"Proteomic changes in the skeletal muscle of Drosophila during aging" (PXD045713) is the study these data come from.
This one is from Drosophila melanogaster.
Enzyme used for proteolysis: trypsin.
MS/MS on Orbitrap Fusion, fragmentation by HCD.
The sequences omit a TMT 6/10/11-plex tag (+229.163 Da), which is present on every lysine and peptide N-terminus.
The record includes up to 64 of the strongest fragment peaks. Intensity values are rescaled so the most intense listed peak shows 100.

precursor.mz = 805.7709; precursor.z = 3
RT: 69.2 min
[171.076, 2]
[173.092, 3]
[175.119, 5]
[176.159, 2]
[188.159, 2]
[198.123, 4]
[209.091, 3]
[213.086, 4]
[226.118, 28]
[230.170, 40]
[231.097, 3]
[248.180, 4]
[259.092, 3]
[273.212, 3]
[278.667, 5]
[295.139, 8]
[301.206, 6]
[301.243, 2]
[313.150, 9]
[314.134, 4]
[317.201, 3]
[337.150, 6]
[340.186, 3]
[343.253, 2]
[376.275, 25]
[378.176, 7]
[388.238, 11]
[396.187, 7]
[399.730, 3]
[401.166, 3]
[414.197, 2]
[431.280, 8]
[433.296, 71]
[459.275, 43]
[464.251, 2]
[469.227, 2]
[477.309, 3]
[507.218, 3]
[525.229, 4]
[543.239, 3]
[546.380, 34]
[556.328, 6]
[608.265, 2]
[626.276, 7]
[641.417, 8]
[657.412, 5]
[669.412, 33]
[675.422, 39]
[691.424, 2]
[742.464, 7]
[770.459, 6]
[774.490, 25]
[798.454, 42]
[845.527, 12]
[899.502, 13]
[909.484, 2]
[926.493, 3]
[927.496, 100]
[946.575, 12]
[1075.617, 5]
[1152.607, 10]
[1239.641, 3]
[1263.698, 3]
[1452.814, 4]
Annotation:
mz,ion
173.092,TA internal
198.123,PQ-CO internal
213.086,TE-H2O internal
226.118,PQ internal
230.170,intact tag
231.097,TE internal
259.092,EE internal
273.212,a1
295.139,PQS-H2O internal
301.206,b1
313.150,PQS internal
340.186,PIE internal
376.275,y1
388.238,b2
414.197,PQST internal
431.280,a3
433.296,y2
459.275,b3
469.227,PIEE internal
543.239,PQSTE internal
546.380,y3
556.328,b4
641.417,a5
657.412,y4-H2O
669.412,b5
675.422,y4
770.459,a6
774.490,y5
798.454,b6
845.527,y6
899.502,a7
909.484,b7-H2O
927.496,b7
946.575,y7
1075.617,y8
1152.607,b9
1239.641,b10
1263.698,y10
Assignment: ASAPIEEPQSTETAVELGK [very high]
Elemental formula: C99[13C]8H177N23[15N]2O37
Mass error: -1.6 ppm
Matched intensity: 87%
Bonds covered: 17 of 18
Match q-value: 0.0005
Precursor neutral mass: 2414.291 Da
Order taken from the database: P8-Q9